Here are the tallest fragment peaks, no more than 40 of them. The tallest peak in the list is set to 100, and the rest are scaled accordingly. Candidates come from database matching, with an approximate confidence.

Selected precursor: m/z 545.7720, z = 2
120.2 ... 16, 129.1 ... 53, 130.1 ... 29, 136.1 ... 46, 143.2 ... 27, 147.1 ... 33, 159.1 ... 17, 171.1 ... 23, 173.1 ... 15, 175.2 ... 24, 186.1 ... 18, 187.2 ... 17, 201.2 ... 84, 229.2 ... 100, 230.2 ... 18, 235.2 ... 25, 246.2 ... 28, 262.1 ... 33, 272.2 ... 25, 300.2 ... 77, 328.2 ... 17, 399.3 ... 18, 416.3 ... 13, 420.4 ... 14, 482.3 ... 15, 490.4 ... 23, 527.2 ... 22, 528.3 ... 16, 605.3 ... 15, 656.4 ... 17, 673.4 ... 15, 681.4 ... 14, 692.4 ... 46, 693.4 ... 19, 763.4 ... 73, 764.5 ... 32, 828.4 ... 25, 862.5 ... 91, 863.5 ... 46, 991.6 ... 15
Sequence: VEVASDLDSR - 99%
Elemental formula: C44H75N13O19
Calculated monoisotopic mass: 1089.5302 Da
Precursor mass error: -0.7 ppm
Explained intensity: 57%
Backbone bonds with an ion: 8 of 9
Precursor neutral mass: 1089.529 Da
Peak identities: 175.2 (y1); 201.2 (a2); 229.2 (b2); 262.1 (y2); 300.2 (a3); 328.2 (b3); 399.3 (b4); 490.4 (y4); 605.3 (y5); 692.4 (y6); 693.4 (y6 13C); 763.4 (y7); 764.5 (y7 13C); 862.5 (y8); 863.5 (y8 13C); 991.6 (y9)

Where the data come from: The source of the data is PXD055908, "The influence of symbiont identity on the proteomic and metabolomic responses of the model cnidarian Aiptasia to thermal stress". The material is from Exaiptasia diaphana. Recorded for this sample: material: host tissue fraction (symbionts removed). Cleavage enzyme: trypsin. Fragmentation was carried out by HCD, with Orbitrap Fusion Lumos as the instrument. Fragments were measured at unit resolution, so match them within 0.5 m/z.